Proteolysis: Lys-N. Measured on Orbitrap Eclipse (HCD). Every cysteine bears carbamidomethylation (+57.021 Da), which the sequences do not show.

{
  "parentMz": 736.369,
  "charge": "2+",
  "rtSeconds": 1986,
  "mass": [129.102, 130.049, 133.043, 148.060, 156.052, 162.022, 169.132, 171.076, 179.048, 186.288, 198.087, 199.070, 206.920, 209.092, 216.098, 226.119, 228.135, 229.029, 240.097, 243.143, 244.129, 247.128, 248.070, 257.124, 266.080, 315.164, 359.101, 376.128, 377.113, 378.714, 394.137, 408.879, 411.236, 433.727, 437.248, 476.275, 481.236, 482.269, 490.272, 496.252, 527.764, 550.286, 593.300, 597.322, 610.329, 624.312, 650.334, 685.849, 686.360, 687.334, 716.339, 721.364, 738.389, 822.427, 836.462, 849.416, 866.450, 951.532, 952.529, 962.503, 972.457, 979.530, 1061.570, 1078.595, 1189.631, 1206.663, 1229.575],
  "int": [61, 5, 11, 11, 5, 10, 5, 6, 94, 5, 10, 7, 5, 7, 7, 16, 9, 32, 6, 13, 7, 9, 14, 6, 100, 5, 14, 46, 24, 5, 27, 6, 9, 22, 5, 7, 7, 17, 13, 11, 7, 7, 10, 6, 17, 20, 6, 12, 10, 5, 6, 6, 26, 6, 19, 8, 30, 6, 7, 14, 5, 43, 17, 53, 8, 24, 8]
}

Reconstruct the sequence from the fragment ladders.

A neutral mass of 1470.723 Da follows from the precursor at m/z 736.369 with charge 2+.

The y ions, taken from the C-terminus, build up from water plus a proton (19.018):
y1 179.048: +160.030 = C(+57.02)
y2 266.080: +87.032 = S
y3 394.137: +128.057 = Q
y? 1229.575: +835.438 = an unread stretch
Last y ion to MH+: 242.16 = a mass that would fit K + N

Stepping through the b ions from the N-terminus, beginning from a proton (1.007):
b2 243.143: +242.136 = a mass that would fit E + L/I, or K + N
b4 411.236: +168.093 = a mass that would fit A + P
b5 482.269: +71.033 = A
b6 610.329: +128.060 = Q
b7 738.389: +128.060 = Q
b8 866.450: +128.061 = Q
b9 979.530: +113.080 = L/I
b10 1078.595: +99.065 = V
b11 1206.663: +128.068 = Q
Going from the last b ion to the whole peptide (MH+ minus water): 247.06 = a mass that would fit C(+57.02) + S

So far the sequence reads [242.136 Da][168.093 Da]AQQQLVQSC, with masses in place of the unread parts. Leu and Ile weigh the same, so both are written L.

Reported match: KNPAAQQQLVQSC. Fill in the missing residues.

KN accounts for the 242.136 gap (calc. 242.138).
PA accounts for the 168.093 gap (calc. 168.090).
The whole peptide comes to 1470.725 Da, against 1470.723 measured.

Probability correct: 0.99
Peak labels:
179.048,y1
266.080,y2
394.137,y3
1229.575,y11
243.143,b2
411.236,b4
482.269,b5
610.329,b6
738.389,b7
866.450,b8
433.727,b8(2+)
979.530,b9
490.272,b9(2+)
1078.595,b10
1206.663,b11
248.070,y2-H2O
376.128,y3-H2O
377.113,y3-NH3
716.339,y6-H2O
972.457,y8-H2O
226.119,b2-NH3
593.300,b6-NH3
721.364,b7-NH3
849.416,b8-NH3
962.503,b9-NH3
1061.570,b10-NH3
1189.631,b11-NH3
951.532,a9
198.087,internal-QS-H2O
216.098,internal-QS
228.135,internal-VQ
257.124,internal-QQ
315.164,internal-VQS
496.252,internal-PAAQQ
624.312,internal-PAAQQQ
133.043,immonium C(cam)
952.529,a9 13C